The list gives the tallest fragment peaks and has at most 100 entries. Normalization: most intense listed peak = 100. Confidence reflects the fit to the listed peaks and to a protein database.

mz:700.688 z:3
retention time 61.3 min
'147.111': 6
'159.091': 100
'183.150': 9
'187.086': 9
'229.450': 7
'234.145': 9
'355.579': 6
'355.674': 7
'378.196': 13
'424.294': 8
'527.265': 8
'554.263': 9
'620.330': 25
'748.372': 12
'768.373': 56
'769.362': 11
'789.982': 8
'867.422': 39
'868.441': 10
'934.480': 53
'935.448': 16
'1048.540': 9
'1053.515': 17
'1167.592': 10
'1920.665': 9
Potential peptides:
1) GPRQDVDVWLWQLEGSSK (confidence 99%)
Modifications: none
Theoretical neutral mass: 2099.0436 Da
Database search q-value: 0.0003
Organism: Rattus norvegicus
Observed mass: 2099.042 Da
Order taken from the database: G1-D5, V6-D7, L13-E14, G15-S16
Interpreted peaks: {"y1": 147.111, "y2": 234.145, "y4": 378.196, "y6": 620.330, "y7": 748.372, "y8": 934.480, "b5": 554.263, "b7": 768.373, "b8": 867.422, "b9": 1053.515, "b9++": 527.265, "imm. W": 159.091}

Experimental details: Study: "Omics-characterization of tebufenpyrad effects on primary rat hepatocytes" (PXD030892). The sample was prepared from Rattus norvegicus. Sample details: treatment: vehicle (DMSO); dose: 0 µM (1% DMSO); time: 24 h. The digest was prepared with trypsin. MS instrument: Q Exactive.